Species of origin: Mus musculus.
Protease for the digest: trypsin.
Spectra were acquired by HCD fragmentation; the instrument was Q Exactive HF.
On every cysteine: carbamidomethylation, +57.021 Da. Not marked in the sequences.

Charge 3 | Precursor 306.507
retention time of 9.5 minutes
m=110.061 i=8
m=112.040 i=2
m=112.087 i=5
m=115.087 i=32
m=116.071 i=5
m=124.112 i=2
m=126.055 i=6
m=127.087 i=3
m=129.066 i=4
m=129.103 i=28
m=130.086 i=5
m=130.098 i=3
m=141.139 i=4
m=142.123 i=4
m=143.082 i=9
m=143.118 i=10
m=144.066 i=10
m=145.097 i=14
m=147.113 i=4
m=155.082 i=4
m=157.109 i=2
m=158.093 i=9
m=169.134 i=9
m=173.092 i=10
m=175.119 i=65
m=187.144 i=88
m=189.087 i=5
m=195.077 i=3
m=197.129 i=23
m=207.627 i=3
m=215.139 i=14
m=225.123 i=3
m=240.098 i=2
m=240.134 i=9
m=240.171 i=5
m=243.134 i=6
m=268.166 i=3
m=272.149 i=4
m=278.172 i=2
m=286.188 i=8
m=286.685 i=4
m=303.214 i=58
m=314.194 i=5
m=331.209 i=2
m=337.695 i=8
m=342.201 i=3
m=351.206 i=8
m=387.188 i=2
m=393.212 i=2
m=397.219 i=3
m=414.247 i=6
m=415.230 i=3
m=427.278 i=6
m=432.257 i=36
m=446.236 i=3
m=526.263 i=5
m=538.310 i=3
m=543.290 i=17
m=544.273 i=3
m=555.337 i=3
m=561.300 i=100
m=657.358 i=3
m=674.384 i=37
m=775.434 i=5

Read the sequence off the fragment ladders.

Precursor (3+) at m/z 306.507: neutral mass 916.499 Da.

y ions: C-terminus first, starting mass water plus a proton (19.018):
y1 175.119: +156.101 = R
y2 303.214: +128.095 = K
y3 432.257: +129.043 = E
y4 561.300: +129.043 = E
y5 674.384: +113.084 = L/I
y6 775.434: +101.050 = T
From the end of the y ladder to the whole peptide (MH+): 142.07 = tentatively A + A

Partial sequence: <142.07>TLEEKR. L stands for leucine or isoleucine, which have the same mass.

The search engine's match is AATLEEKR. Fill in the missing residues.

Gap 142.07 -> AA (142.074)
Whole peptide: calculated 916.498 Da, measured 916.499.

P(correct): 99%
Peak identities: [(175.119, "y1 +R"), (303.214, "y2 +K"), (432.257, "y3 +E"), (561.300, "y4 +E"), (674.384, "y5 +L"), (337.695, "y5++"), (775.434, "y6 +T"), (143.082, "b2 +AA"), (157.109, "y1-H2O"), (158.093, "y1-NH3"), (286.188, "y2-NH3"), (414.247, "y3-H2O"), (415.230, "y3-NH3"), (207.627, "y3-H2O++"), (543.290, "y4-H2O"), (544.273, "y4-NH3"), (272.149, "y4-H2O++"), (657.358, "y5-NH3"), (115.087, "a2"), (145.097, "AT-CO internal"), (155.082, "AT-H2O internal"), (173.092, "AT internal"), (187.144, "TL-CO internal"), (197.129, "TL-H2O internal"), (215.139, "TL internal"), (225.123, "LE-H2O internal"), (243.134, "LE internal"), (387.188, "EEK internal"), (112.087, "imm. R-NH3")]